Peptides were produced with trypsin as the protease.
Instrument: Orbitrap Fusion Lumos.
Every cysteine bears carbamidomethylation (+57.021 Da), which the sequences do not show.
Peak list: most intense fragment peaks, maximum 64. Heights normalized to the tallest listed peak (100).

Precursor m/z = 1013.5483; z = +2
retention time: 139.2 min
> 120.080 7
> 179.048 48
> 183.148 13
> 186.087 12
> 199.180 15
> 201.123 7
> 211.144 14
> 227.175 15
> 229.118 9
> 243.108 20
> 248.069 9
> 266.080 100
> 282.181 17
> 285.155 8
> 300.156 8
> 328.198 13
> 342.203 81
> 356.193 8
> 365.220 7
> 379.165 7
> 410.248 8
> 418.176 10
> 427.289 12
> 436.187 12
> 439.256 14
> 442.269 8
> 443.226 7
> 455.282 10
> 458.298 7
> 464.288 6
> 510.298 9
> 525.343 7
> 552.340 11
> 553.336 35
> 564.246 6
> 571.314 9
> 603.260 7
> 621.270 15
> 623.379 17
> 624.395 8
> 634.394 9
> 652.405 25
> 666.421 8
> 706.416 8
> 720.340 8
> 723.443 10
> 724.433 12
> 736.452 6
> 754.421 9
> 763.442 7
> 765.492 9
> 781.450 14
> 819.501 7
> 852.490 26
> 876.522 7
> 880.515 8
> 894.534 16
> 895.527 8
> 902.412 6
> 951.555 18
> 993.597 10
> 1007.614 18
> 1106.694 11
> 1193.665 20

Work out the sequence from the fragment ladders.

In neutral form, the 2+ precursor at m/z 1013.5483 has a mass of 2025.082 Da.

The y series goes from the C-terminus, and its starting value is water plus a proton (19.018):
y1 179.048: +160.030 = C(+57.02)
y2 266.080: +87.032 = S
y3 379.165: +113.085 = L/I
y4 436.187: +57.022 = G
y5 564.246: +128.059 = Q
y6 621.270: +57.024 = G
y7 720.340: +99.070 = V
What is left from the last y ion to MH+: 1305.75 = a gap (residues unknown)

b series read N-terminus first; origin at a proton (1.007):
b2 227.175: +226.168 = a mass that would fit L/I + L/I
b3 342.203: +115.028 = D
b4 455.282: +113.079 = L/I
b5 552.340: +97.058 = P
b7 736.452: +184.112 = a gap (could be A + L/I, in either order)
b9 894.534: +158.082 = a gap (could be A + S, or G + T, in either order)
b10 1007.614: +113.080 = L/I
b11 1106.694: +99.080 = V

From b 1106.694, y 720.340 and the neutral mass: 200.06 = a gap (could be A + E, in either order)

Sequence with mass gaps: (226.168 Da)DLP(184.112 Da)(158.082 Da)LV(200.06 Da)VGQGLSC. Read L as L or I.

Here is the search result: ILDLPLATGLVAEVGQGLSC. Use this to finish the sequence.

226.168 = IL (calculated 226.168)
184.112 = LA (calculated 184.121)
158.082 = TG (calculated 158.069)
200.06 = AE (calculated 200.080)
Calculated mass 2025.082 Da; observed 2025.082 Da.

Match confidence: 0.99
Marked peaks: 179.048 [y1+] | 183.148 [int LP-CO] | 186.087 [int GQ] | 199.180 [a2+] | 201.123 [int LS] | 211.144 [int LP] | 227.175 [b2+] | 229.118 [int LD] | 243.108 [int GQG] | 248.069 [y2-H2O+] | 266.080 [y2+] | 282.181 [int PLA] | 285.155 [int VGQ] | 300.156 [int VAE] | 342.203 [b3+] | 356.193 [int GQGL] | 379.165 [y3+] | 418.176 [y4-H2O+] | 427.289 [a4+] | 436.187 [y4+] | 439.256 [int LDLP] | 455.282 [b4+] | 552.340 [b5+] | 553.336 [int PLATGL] | 564.246 [y5+] | 603.260 [y6-H2O+] | 621.270 [y6+] | 720.340 [y7+] | 736.452 [b7+] | 819.501 [b8-H2O+] | 876.522 [b9-H2O+] | 894.534 [b9+] | 902.412 [y9-H2O+] | 1007.614 [b10+] | 1106.694 [b11+]